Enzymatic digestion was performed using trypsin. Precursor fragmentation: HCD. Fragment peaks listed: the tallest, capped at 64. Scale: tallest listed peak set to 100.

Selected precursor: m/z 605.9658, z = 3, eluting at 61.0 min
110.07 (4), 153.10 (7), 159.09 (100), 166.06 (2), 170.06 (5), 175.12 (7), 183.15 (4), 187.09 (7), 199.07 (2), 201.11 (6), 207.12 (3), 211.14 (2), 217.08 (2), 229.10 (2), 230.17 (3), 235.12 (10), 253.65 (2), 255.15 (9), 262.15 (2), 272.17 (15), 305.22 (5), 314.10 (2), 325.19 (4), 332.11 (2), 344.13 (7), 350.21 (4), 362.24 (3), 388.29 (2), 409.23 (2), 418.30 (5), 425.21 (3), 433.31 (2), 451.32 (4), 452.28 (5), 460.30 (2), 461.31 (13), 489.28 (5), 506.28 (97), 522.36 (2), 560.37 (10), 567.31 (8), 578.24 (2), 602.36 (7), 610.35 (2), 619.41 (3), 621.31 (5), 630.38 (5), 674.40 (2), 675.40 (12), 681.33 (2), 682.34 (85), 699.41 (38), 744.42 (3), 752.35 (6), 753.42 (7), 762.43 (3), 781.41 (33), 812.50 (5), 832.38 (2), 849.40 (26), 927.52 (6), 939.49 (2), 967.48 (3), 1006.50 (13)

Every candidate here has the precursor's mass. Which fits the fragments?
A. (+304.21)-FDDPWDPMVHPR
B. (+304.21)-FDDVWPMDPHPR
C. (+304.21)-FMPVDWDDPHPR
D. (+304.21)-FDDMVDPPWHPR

Answer: B

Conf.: very strong
Interpreted peaks:
Imm-W 159.09
y4+ 506.28
b3+ 682.34
b4+ 781.41
y7+ 849.40
y2+ 272.17
PH internal 235.12
y2-NH3+ 255.15
b2+ 567.31
y1+ 175.12
PMD internal 344.13
y6+ 752.35
PM-CO internal 201.11
y5+ 621.31
intact tag 305.22
b1+ 452.28
Imm-H 110.07
y7++ 425.21
b5+ 967.48
PH-CO internal 207.12
a5+ 939.49
y3+ 409.23
y4++ 253.65
PM internal 229.10
PMDPH internal 578.24
y7-NH3+ 832.38